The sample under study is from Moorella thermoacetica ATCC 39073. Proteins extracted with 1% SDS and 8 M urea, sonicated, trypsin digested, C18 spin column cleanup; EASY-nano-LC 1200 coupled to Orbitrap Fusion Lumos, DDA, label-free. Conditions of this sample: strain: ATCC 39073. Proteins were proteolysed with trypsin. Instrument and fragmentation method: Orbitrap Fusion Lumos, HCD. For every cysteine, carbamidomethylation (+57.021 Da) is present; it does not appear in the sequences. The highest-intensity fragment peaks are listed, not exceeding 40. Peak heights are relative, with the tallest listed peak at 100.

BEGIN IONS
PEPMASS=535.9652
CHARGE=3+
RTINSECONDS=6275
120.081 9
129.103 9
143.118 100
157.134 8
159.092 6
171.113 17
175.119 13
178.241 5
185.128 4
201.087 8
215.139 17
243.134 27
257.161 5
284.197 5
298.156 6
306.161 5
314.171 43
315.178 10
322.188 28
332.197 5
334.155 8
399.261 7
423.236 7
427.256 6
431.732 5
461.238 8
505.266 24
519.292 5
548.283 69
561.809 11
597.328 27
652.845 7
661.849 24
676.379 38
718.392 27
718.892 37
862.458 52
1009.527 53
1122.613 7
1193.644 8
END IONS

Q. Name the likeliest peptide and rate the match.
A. GILEAIFWKPEFR (prob. 99%)

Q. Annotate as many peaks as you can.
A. 143.12 a2; 548.28 y4; 1009.53 y7; 862.46 y6; 314.17 int LEA; 676.38 y5; 718.89 y11(2+) M+1; 322.19 y2; 718.39 y11(2+); 597.33 y9(2+); 243.13 int LE; 661.85 y10(2+); 505.27 y7(2+); 171.11 b2; 215.14 int LE-CO; 175.12 y1; 561.81 y8(2+); 120.08 immonium F; 201.09 int EA; 334.16 int FW; 1193.64 y9; 157.13 int AI-CO; 461.24 int EAIF; 652.85 y10-H2O(2+); 1122.61 y8; 159.09 immonium W; 427.26 int ILEA; 306.16 int FW-CO; 332.20 int AIF; 284.20 b3; 431.73 y6(2+); 185.13 int AI

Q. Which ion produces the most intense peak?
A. The peak at m/z 143.118 is assigned to a2, which represents the first 2 residues (GI), charge 1+, minus CO.

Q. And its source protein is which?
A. pre-crRNA processing endonuclease (Moth_0497, Q2RL62), residues 52 to 64 (not unique: other genes encoding it, 1).